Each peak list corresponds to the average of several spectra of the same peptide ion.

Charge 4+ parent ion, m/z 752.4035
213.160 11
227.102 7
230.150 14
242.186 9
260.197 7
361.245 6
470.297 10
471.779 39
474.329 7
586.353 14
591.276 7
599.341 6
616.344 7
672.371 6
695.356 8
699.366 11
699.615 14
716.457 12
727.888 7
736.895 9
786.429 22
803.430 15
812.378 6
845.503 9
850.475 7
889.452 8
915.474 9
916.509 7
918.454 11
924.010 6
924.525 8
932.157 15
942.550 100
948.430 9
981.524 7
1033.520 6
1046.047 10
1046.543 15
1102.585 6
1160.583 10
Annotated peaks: 942.550: y8, 471.779: y8++, 786.429: y14++, 1046.543: y18++ isotope, 803.430: b7, 932.157: y24+++, 230.150: TK internal, 699.615: y24++++ isotope, 586.353: y10++, 716.457: y6, 213.160: b2, 699.366: y24++++, 918.454: b16++, 470.297: b4, 1160.583: b10, 1046.047: y18++, 242.186: y2-H2O, 736.895: y13++, 845.503: y7, 924.525: y16++ isotope, 889.452: y23+++, 916.509: b8, 260.197: y2, 727.888: y13-H2O++, 227.102: PE internal, 850.475: y15++, 616.344: y16+++, 474.329: y4, 981.524: y17++, 924.010: y16++, 672.371: y12++, 599.341: b5, 361.245: y3, 1102.585: y19++
Peptide: VLKEEGFIEDFKVEGDTKPELELTLK 99%
Mods: none; Theoretical neutral mass: 3005.5849 Da; Order not shown by the fragments: V1-L2, G6-F7, G15-D16, T17-K18, L21-E22, L25-K26

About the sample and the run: This sample is of Escherichia coli origin. Fragmentation = HCD.